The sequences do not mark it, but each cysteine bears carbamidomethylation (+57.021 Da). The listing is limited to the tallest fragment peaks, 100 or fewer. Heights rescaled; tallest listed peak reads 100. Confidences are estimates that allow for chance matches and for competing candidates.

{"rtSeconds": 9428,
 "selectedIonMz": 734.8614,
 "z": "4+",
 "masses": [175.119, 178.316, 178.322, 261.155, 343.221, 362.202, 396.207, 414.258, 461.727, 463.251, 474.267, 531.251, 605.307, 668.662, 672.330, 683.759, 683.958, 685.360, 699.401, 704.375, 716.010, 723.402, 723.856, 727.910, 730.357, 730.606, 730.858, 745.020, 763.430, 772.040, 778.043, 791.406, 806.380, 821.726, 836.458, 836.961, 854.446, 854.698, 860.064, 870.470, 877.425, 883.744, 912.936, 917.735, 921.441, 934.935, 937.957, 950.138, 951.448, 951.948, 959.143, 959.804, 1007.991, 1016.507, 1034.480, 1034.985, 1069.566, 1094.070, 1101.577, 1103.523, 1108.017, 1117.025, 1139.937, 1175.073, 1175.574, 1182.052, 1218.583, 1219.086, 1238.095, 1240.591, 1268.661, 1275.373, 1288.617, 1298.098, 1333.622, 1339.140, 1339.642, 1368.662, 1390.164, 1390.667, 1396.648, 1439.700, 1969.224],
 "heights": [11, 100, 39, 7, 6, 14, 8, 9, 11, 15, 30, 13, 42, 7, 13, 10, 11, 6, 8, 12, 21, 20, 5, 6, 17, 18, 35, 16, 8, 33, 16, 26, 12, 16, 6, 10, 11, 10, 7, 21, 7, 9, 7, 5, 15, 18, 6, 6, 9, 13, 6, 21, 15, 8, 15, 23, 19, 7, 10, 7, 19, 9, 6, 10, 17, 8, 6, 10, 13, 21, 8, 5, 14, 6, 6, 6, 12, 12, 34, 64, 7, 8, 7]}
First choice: KDTTIFFQADKGVDYGDLMSVMDALR - 99%
PTMs: none
Calculated mass: 2935.4096 Da
Error: +2.4 ppm
Explained intensity: 64%
Neutral mass: 2935.416 Da
Residues whose order the peaks leave open: I5-F6, Q8-A9, K11-G12, V13-D17
Identified fragments:
m/z 175.119: y1
m/z 261.155: c2
m/z 343.221: z3
m/z 362.202: c3
m/z 396.207: y7(2+)
m/z 461.727: y8(2+)
m/z 463.251: c4
m/z 474.267: y4
m/z 605.307: y5
m/z 672.330: b18(3+)
m/z 685.360: c12(2+)
m/z 704.375: y6
m/z 716.010: b19(3+)
m/z 723.402: c6
m/z 730.357: parent-18(4+)
m/z 730.606: parent-17(4+)
m/z 730.858: parent-17(4+)+i
m/z 745.020: b20(3+)
m/z 778.043: b21(3+)
m/z 791.406: y7
m/z 821.726: b22(3+)
m/z 860.064: b23(3+)
m/z 870.470: c7
m/z 877.425: z16(2+)
m/z 883.744: b24(3+)
m/z 921.441: b25(3+)
m/z 934.935: z17(2+)
m/z 951.448: b17(2+)
m/z 951.948: b17(2+)+i
m/z 1007.991: b18(2+)
m/z 1016.507: c18(2+)
m/z 1034.480: z19(2+)
m/z 1034.985: z19(2+)+i
m/z 1069.566: c9
m/z 1108.017: z20(2+)
m/z 1117.025: b20(2+)
m/z 1175.073: c21(2+)
m/z 1175.574: c21(2+)+i
m/z 1238.095: z22(2+)
m/z 1240.591: c22(2+)
m/z 1288.617: z23(2+)
m/z 1298.098: c23(2+)
m/z 1333.622: c24(2+)
m/z 1339.140: z24(2+)
m/z 1339.642: z24(2+)+i
m/z 1390.164: c25(2+)
m/z 1390.667: c25(2+)+i
m/z 1396.648: z25(2+)

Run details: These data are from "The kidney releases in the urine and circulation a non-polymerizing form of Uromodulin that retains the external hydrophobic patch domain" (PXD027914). Sample conditions: organism: Homo sapiens; method: Orbitrap Fusion Lumos, trypsin digest, EThcD. Proteins were cut into peptides with trypsin. Fragmentation technique: EThcD.